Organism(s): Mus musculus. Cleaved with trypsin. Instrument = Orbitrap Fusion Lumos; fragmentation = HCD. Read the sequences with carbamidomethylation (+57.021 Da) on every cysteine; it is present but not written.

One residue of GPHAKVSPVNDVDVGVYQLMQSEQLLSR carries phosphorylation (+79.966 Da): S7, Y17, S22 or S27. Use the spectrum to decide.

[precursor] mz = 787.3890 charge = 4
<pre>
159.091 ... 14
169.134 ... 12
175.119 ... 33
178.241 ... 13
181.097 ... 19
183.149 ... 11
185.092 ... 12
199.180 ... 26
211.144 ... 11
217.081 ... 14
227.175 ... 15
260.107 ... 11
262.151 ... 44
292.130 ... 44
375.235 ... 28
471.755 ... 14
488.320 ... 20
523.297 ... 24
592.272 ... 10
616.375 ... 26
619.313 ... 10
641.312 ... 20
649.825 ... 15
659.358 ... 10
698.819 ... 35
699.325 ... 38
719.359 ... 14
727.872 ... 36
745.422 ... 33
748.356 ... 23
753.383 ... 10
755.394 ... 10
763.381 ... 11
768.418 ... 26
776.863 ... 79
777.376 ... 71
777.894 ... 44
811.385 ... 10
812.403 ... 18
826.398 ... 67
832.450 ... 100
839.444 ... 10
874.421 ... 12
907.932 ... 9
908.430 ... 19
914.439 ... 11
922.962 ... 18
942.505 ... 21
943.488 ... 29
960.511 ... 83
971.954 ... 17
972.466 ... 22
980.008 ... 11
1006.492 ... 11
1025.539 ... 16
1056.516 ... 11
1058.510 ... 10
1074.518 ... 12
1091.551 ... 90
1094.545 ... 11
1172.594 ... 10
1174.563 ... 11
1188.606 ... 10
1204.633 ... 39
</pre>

b13^2+ at 698.819, b15^2+ at 776.863 and b16^2+ at 826.398 can be explained by S7 but not by Y17. y7 at 832.450, y8 at 960.511 and y9 at 1091.551 will fit S7 but will not fit S22. For y7 at 832.450, y8 at 960.511 and y9 at 1091.551, S7 gives a match and placement on S27 gives none. The modification is located at S7, i.e. GPHAKVS(ph)PVNDVDVGVYQLMQSEQLLSR.

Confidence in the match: 99%
Fragment matches: 175.119 (y1) | 199.180 (internal-LL-CO) | 217.081 (internal-SE) | 227.175 (internal-LL) | 260.107 (internal-MQ) | 262.151 (y2) | 292.130 (internal-YQ) | 375.235 (y3) | 471.755 (y8-H2O^2+) | 488.320 (y4) | 616.375 (y5) | 641.312 (b12^2+) | 649.825 (b13-H3PO4^2+) | 659.358 (b7-H3PO4) | 698.819 (b13^2+) | 699.325 (b13^2+ M+1) | 727.872 (b15-H3PO4^2+) | 745.422 (y6) | 748.356 (b14^2+) | 776.863 (b15^2+) | 826.398 (b16^2+) | 832.450 (y7) | 907.932 (b17^2+) | 908.430 (b17^2+ M+1) | 922.962 (b18-H3PO4^2+) | 942.505 (y8-H2O) | 943.488 (y8-NH3) | 960.511 (y8) | 971.954 (b18^2+) | 1074.518 (y9-NH3) | 1091.551 (y9) | 1204.633 (y10)